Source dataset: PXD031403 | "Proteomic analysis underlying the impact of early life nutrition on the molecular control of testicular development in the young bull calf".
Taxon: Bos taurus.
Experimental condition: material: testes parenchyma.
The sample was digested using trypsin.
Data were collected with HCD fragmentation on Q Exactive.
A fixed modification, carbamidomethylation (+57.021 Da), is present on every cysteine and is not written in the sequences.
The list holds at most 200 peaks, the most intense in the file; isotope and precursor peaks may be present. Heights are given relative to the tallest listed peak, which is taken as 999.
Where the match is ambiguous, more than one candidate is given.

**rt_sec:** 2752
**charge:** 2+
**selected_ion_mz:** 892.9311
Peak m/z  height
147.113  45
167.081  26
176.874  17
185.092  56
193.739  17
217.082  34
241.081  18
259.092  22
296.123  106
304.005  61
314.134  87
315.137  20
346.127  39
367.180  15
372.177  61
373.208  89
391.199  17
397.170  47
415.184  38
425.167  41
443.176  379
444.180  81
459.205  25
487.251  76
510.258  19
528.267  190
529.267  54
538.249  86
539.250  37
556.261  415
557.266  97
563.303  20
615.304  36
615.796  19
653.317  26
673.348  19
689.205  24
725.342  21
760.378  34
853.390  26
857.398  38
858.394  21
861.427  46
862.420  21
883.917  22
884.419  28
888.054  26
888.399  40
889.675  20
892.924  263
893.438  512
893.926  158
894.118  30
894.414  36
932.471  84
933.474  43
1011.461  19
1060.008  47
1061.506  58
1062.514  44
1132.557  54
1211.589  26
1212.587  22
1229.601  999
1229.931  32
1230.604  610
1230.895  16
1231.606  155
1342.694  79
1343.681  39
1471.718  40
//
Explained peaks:
- y1, 147.113
- y3, 373.208
- y4, 487.251
- y6, 673.348
- y7, 760.378
- y8, 861.427
- y9, 932.471
- y10, 1061.506
- y11, 1132.557
- y12, 1229.601
- y12++, 615.304
- y13, 1342.694
- y14, 1471.718
- b2, 185.092
- b3, 314.134
- b4, 443.176
- b5, 556.261
- b6, 653.317
- b8, 853.390
- y12-H2O, 1211.589
- b2-H2O, 167.081
- b3-H2O, 296.123
- b4-H2O, 425.167
- b5-H2O, 538.249
- a4, 415.184
- a5, 528.267
- p-H2O++, 883.917
- p-NH3++, 884.419
- internal SE, 217.082
- internal EE-H2O, 241.081
- internal EE, 259.092
- internal SEE, 346.127
- internal EEL, 372.177
- internal SEEL, 459.205
- b3 isotope, 315.137
- b4 isotope, 444.180
- a5 isotope, 529.267
- b5-H2O isotope, 539.250
- b5 isotope, 557.266
- y9 isotope, 933.474
- y10 isotope, 1062.514
- y12-H2O isotope, 1212.587
- y12 isotope, 1230.604
- y12 2nd isotope, 1231.606
Possible sequences:
  PSEELPAEATSSVNPEK (confidence 0.99)
PTMs: none | Chemical formula: C75H121N19O31 | Precursor error: +0.0 ppm | Bond coverage: 13 of 16 | Protein's organism: Bos taurus | Neutral mass: 1783.848 Da | Order not shown by the fragments: P1-S2, S12-V13, P15-E16